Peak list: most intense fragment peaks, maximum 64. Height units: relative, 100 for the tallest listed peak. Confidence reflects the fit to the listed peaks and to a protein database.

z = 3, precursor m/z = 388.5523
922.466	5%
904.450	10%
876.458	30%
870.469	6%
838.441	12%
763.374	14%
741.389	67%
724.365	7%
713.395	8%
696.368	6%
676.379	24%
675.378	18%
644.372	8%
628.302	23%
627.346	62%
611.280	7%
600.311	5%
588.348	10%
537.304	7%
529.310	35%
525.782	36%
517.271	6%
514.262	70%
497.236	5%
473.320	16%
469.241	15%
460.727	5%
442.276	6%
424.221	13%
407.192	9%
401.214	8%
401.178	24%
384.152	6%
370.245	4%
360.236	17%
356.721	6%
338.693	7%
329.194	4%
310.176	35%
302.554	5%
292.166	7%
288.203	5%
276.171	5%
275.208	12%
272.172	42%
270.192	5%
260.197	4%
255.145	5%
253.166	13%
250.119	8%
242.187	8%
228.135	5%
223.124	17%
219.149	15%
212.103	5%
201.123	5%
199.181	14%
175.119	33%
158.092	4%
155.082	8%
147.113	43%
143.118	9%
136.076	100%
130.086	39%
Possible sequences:
* LIREDLNYK (prob. 0.99)
Elemental formula: C52H86N14O16 | Calculated monoisotopic mass: 1162.6346 Da | Precursor error: +0.4 ppm | Explained intensity: 45% | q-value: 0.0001 | Source protein: Protein SIEVE ELEMENT OCCLUSION B (KK1_032016, A0A151RV10) | Species: Cajanus cajan
Peak assignments:
130.086  y1-NH3
136.076  Y immonium
147.113  y1
199.181  a2
292.166  y2-H2O
310.176  y2
401.178  internal RED
407.192  y3-NH3
424.221  y3
460.727  y7-NH3^2
469.241  y7^2
514.262  internal IRED
517.271  y8-NH3^2
525.782  y8^2
537.304  y4
627.346  b5

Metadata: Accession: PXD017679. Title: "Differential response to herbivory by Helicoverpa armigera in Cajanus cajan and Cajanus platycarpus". Source species: Cajanus cajan. Leaf proteomes of pod borer susceptible Cajanus cajan and resistant wild relative Cajanus platycarpus are compared after Helicoverpa armigera herbivory. The design likely includes control and herbivore-fed leaves at time points such as 96 h. Sample conditions: material: leaf. Proteolysis: trypsin. Instrument of acquisition: Q Exactive HF.